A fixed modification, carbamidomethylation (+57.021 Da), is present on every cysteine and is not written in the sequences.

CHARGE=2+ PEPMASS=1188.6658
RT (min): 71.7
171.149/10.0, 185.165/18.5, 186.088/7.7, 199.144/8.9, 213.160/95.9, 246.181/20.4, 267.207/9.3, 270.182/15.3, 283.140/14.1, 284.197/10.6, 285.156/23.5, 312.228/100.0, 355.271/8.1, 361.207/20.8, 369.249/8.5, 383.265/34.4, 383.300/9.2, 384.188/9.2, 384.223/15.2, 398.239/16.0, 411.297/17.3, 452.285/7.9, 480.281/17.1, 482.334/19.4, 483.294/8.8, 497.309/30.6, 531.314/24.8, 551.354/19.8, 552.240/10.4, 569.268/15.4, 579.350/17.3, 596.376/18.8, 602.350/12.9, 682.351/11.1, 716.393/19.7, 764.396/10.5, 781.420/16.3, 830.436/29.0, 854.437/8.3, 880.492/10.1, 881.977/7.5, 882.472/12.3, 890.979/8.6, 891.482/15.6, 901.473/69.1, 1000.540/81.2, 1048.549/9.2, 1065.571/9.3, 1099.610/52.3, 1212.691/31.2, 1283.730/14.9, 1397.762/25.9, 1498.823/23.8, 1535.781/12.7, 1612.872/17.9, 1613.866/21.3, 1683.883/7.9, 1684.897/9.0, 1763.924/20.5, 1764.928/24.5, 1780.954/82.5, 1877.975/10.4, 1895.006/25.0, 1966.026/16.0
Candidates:
1. VLVVANPANTNALVVANNAGIDVK [high]
Intensity explained: 84% | Bond coverage: 19 of 23 | Neutral mass: 2375.317 Da
Fragment ions: y2 = 246.181; y3 = 361.207; y5 = 531.314; y6 = 602.350; y7 = 716.393; y8 = 830.436; y9 = 901.473; y10 = 1000.540; y11 = 1099.610; y12 = 1212.691; y13 = 1283.730; y14 = 1397.762; y15 = 1498.823; y16 = 1612.872; y18 = 1780.954; y18++ = 890.979; y19 = 1895.006; y20 = 1966.026; b2 = 213.160; b3 = 312.228; b4 = 411.297; b5 = 482.334; b6 = 596.376; y18-NH3 = 1763.924; y18-H2O++ = 881.977; y18-NH3++ = 882.472; y19-NH3 = 1877.975; b6-NH3 = 579.350; a2 = 185.165; a4 = 383.300; internal-VV-CO = 171.149; internal-AN = 186.088; internal-VV = 199.144; internal-VVA = 270.182; internal-ANP = 283.140; internal-ALV = 284.197; internal-VAN = 285.156; internal-LVVA = 383.265; internal-PANT = 384.188; internal-VVAN = 384.223; internal-NALV = 398.239; internal-PANTNA = 569.268; y18++ isotope = 891.482; y16 isotope = 1613.866; y18-NH3 isotope = 1764.928

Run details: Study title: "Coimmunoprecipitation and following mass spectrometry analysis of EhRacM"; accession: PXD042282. Organism(s): Entamoeba histolytica HM-1:IMSS. Sample details: strain: HM-1:IMSS; material: trophozoites; genotype: empty vector (pEhEx-HA mock); treatment: DSP crosslinking; medium: BIS medium; extract: anti-HA co-immunoprecipitation eluate. Proteins were proteolysed with trypsin. Measurements were performed with Orbitrap Fusion Lumos as the instrument.